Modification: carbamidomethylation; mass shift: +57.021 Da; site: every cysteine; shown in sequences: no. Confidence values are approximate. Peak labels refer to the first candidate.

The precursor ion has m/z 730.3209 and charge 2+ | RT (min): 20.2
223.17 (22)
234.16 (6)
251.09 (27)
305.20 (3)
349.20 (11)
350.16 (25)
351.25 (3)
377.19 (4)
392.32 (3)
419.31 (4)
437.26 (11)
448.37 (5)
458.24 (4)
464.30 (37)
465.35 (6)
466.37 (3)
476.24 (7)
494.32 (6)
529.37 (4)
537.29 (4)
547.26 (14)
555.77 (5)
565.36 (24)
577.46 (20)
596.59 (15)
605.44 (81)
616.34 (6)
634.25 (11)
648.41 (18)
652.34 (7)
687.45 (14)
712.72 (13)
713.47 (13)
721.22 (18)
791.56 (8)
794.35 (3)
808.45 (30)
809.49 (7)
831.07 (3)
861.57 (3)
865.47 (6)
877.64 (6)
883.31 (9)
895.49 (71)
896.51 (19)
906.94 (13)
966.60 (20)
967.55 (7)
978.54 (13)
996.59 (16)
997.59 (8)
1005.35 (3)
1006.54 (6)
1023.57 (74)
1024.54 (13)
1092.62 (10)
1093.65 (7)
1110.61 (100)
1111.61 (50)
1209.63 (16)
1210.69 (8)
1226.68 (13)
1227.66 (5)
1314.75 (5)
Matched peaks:
| m/z | ion |
|---|---|
| 349.20 | y3 +DSK |
| 464.30 | y4 +D |
| 577.46 | y5 +L |
| 648.41 | y6 +A |
| 808.45 | y7 +C |
| 895.49 | y8 +S |
| 448.37 | y8^2+ |
| 966.60 | y9 +A |
| 1023.57 | y10 +G |
| 1110.61 | y11 +S |
| 555.77 | y11^2+ |
| 1209.63 | y12 +V |
| 605.44 | y12^2+ |
| 251.09 | b2 +SY |
| 350.16 | b3 +V |
| 437.26 | b4 +S |
| 494.32 | b5 +G |
| 565.36 | b6 +A |
| 652.34 | b7 +S |
| 996.59 | b10 +CAL |
| 1226.68 | b12 +DD |
| 1006.54 | y10-NH3 |
| 1092.62 | y11-H2O |
| 596.59 | y12-H2O^2+ |
| 419.31 | b4-H2O |
| 476.24 | b5-H2O |
| 547.26 | b6-H2O |
| 794.35 | b8-H2O |
| 865.47 | b9-H2O |
| 978.54 | b10-H2O |
| 223.17 | a2 |
| 537.29 | a6 |
| 721.22 | p-H2O^2+ |
| 351.25 | b3 M+1 |
| 465.35 | y4 M+1 |
| 809.49 | y7 M+1 |
| 896.51 | y8 M+1 |
| 967.55 | y9 M+1 |
| 997.59 | b10 M+1 |
| 1024.54 | y10 M+1 |
| 1210.69 | y12 M+1 |
| 1227.66 | b12 M+1 |
Candidate sequences:
  SYVSGASCALDDSK	0.99
PTMs: only the fixed ones
Formula: C59H94N16O25S
Error: -1.7 ppm
Explained intensity: 81%
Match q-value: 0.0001
From protein: Uncharacterized protein (Tb11.01.6620, Q381T7)
Residues: 353-366
Neutral mass: 1458.627 Da
Order taken from the database: S1-Y2, S13-K14

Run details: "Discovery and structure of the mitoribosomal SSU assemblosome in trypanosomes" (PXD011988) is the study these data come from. The sample was obtained from Trypanosoma brucei brucei TREU927. Sample details: strain: TREU927; material: affinity-purified mitoribosomal small subunit assembly intermediate. Peptides were generated by digestion with trypsin. Analysis was carried out on LTQ Orbitrap Elite. Fragments were measured at unit resolution, so match them within 0.5 m/z.